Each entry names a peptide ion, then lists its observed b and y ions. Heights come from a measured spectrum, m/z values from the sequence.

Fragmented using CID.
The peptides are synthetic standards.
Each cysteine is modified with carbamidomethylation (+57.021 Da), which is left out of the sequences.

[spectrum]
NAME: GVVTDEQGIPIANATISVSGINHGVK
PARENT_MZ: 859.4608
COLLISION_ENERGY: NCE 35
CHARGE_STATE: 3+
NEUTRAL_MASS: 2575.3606
│ m/z │ RA │ assignment │
│ 357.213 │ 1 │ b4 │
│ 472.240 │ 1 │ b5 │
│ 601.283 │ 3 │ b6 │
│ 724.410 │ 2 │ y7 │
│ 729.341 │ 5 │ b7 │
│ 734.399 │ 3 │ y15++ │
│ 786.363 │ 2 │ b8 │
│ 811.442 │ 2 │ y8 │
│ 839.468 │ 100 │ y17++ │
│ 896.010 │ 13 │ y18++ │
│ 899.447 │ 13 │ b9 │
│ 924.521 │ 49 │ y19++ │
│ 988.550 │ 18 │ y20++ │
│ 997.543 │ 3 │ y10 │
│ 1053.071 │ 14 │ y21++ │
│ 1110.627 │ 16 │ y11 │
│ 1161.108 │ 23 │ y23++ │
│ 1210.643 │ 2 │ y24++ │
│ 1211.674 │ 2 │ y12 │

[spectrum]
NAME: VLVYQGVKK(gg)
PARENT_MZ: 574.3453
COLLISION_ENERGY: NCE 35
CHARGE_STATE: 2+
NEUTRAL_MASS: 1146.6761
│ m/z │ RA │ assignment │
│ 213.160 │ 42 │ b2 │
│ 261.156 │ 25 │ y1 │
│ 312.228 │ 33 │ b3 │
│ 337.203 │ 2 │ y5++ │
│ 389.251 │ 34 │ y2 │
│ 418.735 │ 8 │ y6++ │
│ 468.269 │ 55 │ y7++ │
│ 475.292 │ 12 │ b4 │
│ 488.319 │ 13 │ y3 │
│ 524.811 │ 18 │ y8++ │
│ 545.341 │ 96 │ y4 │
│ 603.350 │ 18 │ b5 │
│ 660.372 │ 8 │ b6 │
│ 673.399 │ 30 │ y5 │
│ 759.440 │ 25 │ b7 │
│ 836.462 │ 100 │ y6 │
│ 887.535 │ 13 │ b8 │
│ 935.531 │ 61 │ y7 │
│ 1048.615 │ 1 │ y8 │

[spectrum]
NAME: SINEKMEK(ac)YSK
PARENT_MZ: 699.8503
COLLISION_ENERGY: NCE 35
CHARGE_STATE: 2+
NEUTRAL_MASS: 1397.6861
│ m/z │ RA │ assignment │
│ 234.145 │ 7 │ y2 │
│ 286.656 │ 2 │ b5++ │
│ 315.166 │ 8 │ b3 │
│ 397.208 │ 18 │ y3 │
│ 416.697 │ 3 │ b7++ │
│ 444.209 │ 9 │ b4 │
│ 478.250 │ 8 │ y7++ │
│ 542.771 │ 2 │ y8++ │
│ 567.314 │ 31 │ y4 │
│ 572.304 │ 4 │ b5 │
│ 583.282 │ 3 │ b9++ │
│ 599.792 │ 100 │ y9++ │
│ 626.798 │ 2 │ b10++ │
│ 656.334 │ 6 │ y10++ │
│ 827.397 │ 90 │ y6 │
│ 832.387 │ 13 │ b7 │
│ 955.492 │ 49 │ y7 │
│ 1002.492 │ 18 │ b8 │
│ 1084.534 │ 20 │ y8 │
│ 1165.556 │ 17 │ b9 │
│ 1198.577 │ 32 │ y9 │
│ 1252.588 │ 11 │ b10 │

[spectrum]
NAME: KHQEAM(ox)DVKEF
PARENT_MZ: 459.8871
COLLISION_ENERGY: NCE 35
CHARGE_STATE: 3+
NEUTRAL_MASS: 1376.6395
│ m/z │ RA │ assignment │
│ 166.086 │ 38 │ y1 │
│ 266.161 │ 19 │ b2 │
│ 295.129 │ 6 │ y2 │
│ 297.653 │ 19 │ b5++ │
│ 371.171 │ 19 │ b6++ │
│ 392.681 │ 50 │ y6++ │
│ 394.220 │ 19 │ b3 │
│ 423.224 │ 50 │ y3 │
│ 428.199 │ 12 │ y7++ │
│ 428.685 │ 31 │ b7++ │
│ 478.219 │ 12 │ b8++ │
│ 522.292 │ 31 │ y4 │
│ 523.262 │ 19 │ b4 │
│ 542.266 │ 25 │ b9++ │
│ 556.750 │ 19 │ y9++ │
│ 594.299 │ 38 │ b5 │
│ 606.788 │ 100 │ b10++ │
│ 625.280 │ 25 │ y10++ │
│ 637.319 │ 56 │ y5 │
│ 784.355 │ 19 │ y6 │

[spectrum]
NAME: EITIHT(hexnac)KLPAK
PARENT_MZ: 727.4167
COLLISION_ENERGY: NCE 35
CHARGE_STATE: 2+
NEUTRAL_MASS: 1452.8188
│ m/z │ RA │ assignment │
│ 243.134 │ 6 │ b2 │
│ 297.666 │ 15 │ b5++ │
│ 315.203 │ 100 │ y3 │
│ 344.182 │ 28 │ b3 │
│ 428.287 │ 36 │ y4 │
│ 449.729 │ 3 │ b6++ │
│ 457.266 │ 14 │ b4 │
│ 499.287 │ 10 │ y7++ │
│ 513.777 │ 5 │ b7++ │
│ 556.382 │ 43 │ y5 │
│ 570.319 │ 16 │ b8++ │
│ 594.325 │ 61 │ b5 │
│ 606.353 │ 85 │ y9++ │
│ 654.364 │ 14 │ b10++ │
│ 662.895 │ 55 │ y10++ │
│ 860.509 │ 48 │ y6 │
│ 898.452 │ 9 │ b6 │
│ 997.568 │ 84 │ y7 │
│ 1026.547 │ 18 │ b7 │
│ 1110.652 │ 18 │ y8 │
│ 1139.631 │ 42 │ b8 │
│ 1211.699 │ 10 │ y9 │
│ 1236.683 │ 1 │ b9 │
│ 1307.721 │ 18 │ b10 │
│ 1324.783 │ 3 │ y10 │

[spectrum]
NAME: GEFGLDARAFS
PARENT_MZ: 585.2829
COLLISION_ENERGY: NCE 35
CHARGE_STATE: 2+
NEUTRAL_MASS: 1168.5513
│ m/z │ RA │ assignment │
│ 187.071 │ 1 │ b2 │
│ 253.118 │ 5 │ y2 │
│ 324.155 │ 2 │ y3 │
│ 334.140 │ 3 │ b3 │
│ 391.161 │ 2 │ b4 │
│ 423.709 │ 1 │ b8++ │
│ 459.227 │ 7 │ b9++ │
│ 480.257 │ 6 │ y4 │
│ 492.251 │ 39 │ y9++ │
│ 504.245 │ 18 │ b5 │
│ 532.762 │ 100 │ b10++ │
│ 551.294 │ 8 │ y5 │
│ 619.272 │ 3 │ b6 │
│ 666.321 │ 19 │ y6 │
│ 690.309 │ 4 │ b7 │
│ 779.405 │ 4 │ y7 │
│ 836.426 │ 9 │ y8 │
│ 846.410 │ 7 │ b8 │
│ 917.448 │ 13 │ b9 │
│ 983.495 │ 3 │ y9 │
│ 1064.516 │ 3 │ b10 │

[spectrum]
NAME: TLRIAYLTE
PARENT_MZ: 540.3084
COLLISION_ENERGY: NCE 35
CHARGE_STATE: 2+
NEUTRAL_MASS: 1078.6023
│ m/z │ RA │ assignment │
│ 215.139 │ 10 │ b2 │
│ 249.108 │ 66 │ y2 │
│ 362.192 │ 27 │ y3 │
│ 371.240 │ 13 │ b3 │
│ 416.258 │ 5 │ b7++ │
│ 466.782 │ 81 │ b8++ │
│ 484.324 │ 5 │ b4 │
│ 489.785 │ 3 │ y8++ │
│ 525.255 │ 41 │ y4 │
│ 555.361 │ 46 │ b5 │
│ 596.293 │ 3 │ y5 │
│ 709.377 │ 10 │ y6 │
│ 718.425 │ 50 │ b6 │
│ 831.509 │ 100 │ b7 │
│ 865.478 │ 9 │ y7 │
│ 932.556 │ 59 │ b8 │

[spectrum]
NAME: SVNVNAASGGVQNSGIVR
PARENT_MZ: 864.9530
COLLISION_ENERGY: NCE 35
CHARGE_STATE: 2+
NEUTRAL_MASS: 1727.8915
│ m/z │ RA │ assignment │
│ 274.187 │ 7 │ y2 │
│ 301.151 │ 7 │ b3 │
│ 387.271 │ 3 │ y3 │
│ 400.219 │ 10 │ b4 │
│ 444.293 │ 13 │ y4 │
│ 514.262 │ 4 │ b5 │
│ 531.325 │ 19 │ y5 │
│ 585.299 │ 16 │ b6 │
│ 645.368 │ 36 │ y6 │
│ 656.336 │ 17 │ b7 │
│ 665.347 │ 4 │ y14++ │
│ 714.881 │ 4 │ y15++ │
│ 743.368 │ 15 │ b8 │
│ 771.903 │ 27 │ y16++ │
│ 773.426 │ 66 │ y7 │
│ 800.390 │ 8 │ b9 │
│ 821.437 │ 2 │ y17++ │
│ 857.411 │ 1 │ b10 │
│ 872.495 │ 11 │ y8 │
│ 929.516 │ 38 │ y9 │
│ 956.480 │ 19 │ b11 │
│ 986.538 │ 82 │ y10 │
│ 1073.570 │ 100 │ y11 │
│ 1084.538 │ 13 │ b12 │
│ 1144.607 │ 66 │ y12 │
│ 1198.581 │ 12 │ b13 │
│ 1215.644 │ 30 │ y13 │
│ 1285.613 │ 6 │ b14 │
│ 1329.687 │ 43 │ y14 │
│ 1342.635 │ 1 │ b15 │
│ 1428.755 │ 3 │ y15 │
│ 1455.719 │ 9 │ b16 │
│ 1554.787 │ 11 │ b17 │

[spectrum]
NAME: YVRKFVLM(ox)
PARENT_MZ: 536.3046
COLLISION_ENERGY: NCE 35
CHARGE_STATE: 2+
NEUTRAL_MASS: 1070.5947
│ m/z │ RA │ assignment │
│ 166.053 │ 33 │ y1 │
│ 263.139 │ 10 │ b2 │
│ 279.137 │ 48 │ y2 │
│ 378.206 │ 10 │ y3 │
│ 397.240 │ 14 │ b6++ │
│ 405.239 │ 10 │ y6++ │
│ 419.240 │ 14 │ b3 │
│ 453.782 │ 95 │ b7++ │
│ 454.773 │ 5 │ y7++ │
│ 525.274 │ 5 │ y4 │
│ 547.335 │ 14 │ b4 │
│ 653.369 │ 10 │ y5 │
│ 694.404 │ 33 │ b5 │
│ 793.472 │ 100 │ b6 │
│ 809.470 │ 14 │ y6 │
│ 906.556 │ 95 │ b7 │